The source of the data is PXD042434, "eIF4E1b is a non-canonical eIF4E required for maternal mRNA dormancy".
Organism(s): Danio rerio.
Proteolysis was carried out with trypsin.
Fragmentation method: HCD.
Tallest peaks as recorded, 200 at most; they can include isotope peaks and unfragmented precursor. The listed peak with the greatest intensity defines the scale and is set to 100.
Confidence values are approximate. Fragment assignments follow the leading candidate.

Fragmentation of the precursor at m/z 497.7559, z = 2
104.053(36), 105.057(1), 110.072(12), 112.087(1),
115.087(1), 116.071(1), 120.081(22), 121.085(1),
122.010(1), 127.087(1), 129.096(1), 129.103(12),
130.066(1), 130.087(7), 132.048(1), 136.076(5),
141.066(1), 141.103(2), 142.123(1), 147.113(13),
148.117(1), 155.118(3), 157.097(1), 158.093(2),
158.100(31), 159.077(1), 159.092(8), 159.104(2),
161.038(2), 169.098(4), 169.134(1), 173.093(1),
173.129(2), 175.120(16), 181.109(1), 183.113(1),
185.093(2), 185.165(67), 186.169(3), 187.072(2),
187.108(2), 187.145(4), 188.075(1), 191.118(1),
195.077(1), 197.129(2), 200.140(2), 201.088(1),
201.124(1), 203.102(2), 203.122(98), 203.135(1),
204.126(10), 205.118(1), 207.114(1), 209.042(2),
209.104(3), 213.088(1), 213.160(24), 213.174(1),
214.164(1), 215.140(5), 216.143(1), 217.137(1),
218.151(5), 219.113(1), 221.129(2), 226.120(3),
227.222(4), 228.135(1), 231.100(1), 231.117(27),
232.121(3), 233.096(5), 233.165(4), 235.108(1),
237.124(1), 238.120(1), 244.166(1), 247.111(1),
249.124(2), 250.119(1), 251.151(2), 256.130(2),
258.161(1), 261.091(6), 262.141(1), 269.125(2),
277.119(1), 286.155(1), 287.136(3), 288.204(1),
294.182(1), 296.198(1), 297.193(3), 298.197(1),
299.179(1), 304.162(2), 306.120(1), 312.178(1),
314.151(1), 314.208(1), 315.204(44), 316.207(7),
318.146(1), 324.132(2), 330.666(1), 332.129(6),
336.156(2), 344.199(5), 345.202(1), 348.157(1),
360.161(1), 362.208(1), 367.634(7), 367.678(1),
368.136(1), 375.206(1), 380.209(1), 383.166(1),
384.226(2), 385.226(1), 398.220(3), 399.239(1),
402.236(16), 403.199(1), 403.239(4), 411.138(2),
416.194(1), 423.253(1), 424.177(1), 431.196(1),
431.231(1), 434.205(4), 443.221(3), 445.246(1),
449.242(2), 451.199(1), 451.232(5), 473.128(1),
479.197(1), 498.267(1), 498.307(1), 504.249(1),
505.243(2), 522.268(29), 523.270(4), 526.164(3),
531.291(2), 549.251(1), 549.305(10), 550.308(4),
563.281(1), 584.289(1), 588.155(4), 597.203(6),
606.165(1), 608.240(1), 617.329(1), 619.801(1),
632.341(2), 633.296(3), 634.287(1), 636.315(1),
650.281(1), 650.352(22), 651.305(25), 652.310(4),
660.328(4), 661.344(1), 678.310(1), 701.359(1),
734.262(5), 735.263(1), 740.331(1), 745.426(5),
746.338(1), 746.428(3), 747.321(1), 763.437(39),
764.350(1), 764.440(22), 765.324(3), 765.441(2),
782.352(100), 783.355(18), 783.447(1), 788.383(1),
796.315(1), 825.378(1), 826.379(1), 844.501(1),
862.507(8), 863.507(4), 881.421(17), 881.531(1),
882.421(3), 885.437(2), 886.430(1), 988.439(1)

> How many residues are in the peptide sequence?
The peptide has 8 residues.

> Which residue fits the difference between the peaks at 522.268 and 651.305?
A difference of 129.037 is observed; it matches glutamate (E), residue mass 129.043.

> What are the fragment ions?
mz,ion
175.12,y1
304.16,y2
451.23,y3
522.27,y4
651.31,y5
782.35,y6
881.42,y7
213.16,b2
344.20,b3
158.09,y1-NH3
286.16,y2-H2O
287.14,y2-NH3
434.21,y3-NH3
505.24,y4-NH3
633.30,y5-H2O
634.29,y5-NH3
765.32,y6-NH3
383.17,y6-NH3^2+
185.17,a2
173.09,EA-CO internal
191.12,AF-CO internal
201.09,EA internal
203.12,VM-CO internal
219.11,AF internal
231.12,VM internal
233.10,ME-CO internal
249.12,FE-CO internal
261.09,ME internal
277.12,FE internal
332.13,MEA internal
348.16,EAF internal
360.16,VME internal
431.20,VMEA internal
479.20,MEAF internal
104.05,M immonium
112.09,R-NH3 immonium
120.08,F immonium
105.06,M immonium isotope
121.09,F immonium isotope
186.17,a2 isotope
204.13,VM-CO internal isotope
214.16,b2 isotope
232.12,VM internal isotope
345.20,b3 isotope
523.27,y4 isotope
652.31,y5 isotope
783.36,y6 isotope
882.42,y7 isotope

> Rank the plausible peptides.
  LVMEAFER	0.99

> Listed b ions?
b2 and b3.

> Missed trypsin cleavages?
There are none.

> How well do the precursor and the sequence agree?
Error in ppm: +1.9 (calculated m/z 497.7550).

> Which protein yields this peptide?
2-oxoisovalerate dehydrogenase subunit alpha (bckdha, Q4VBU0), residues 390 to 397.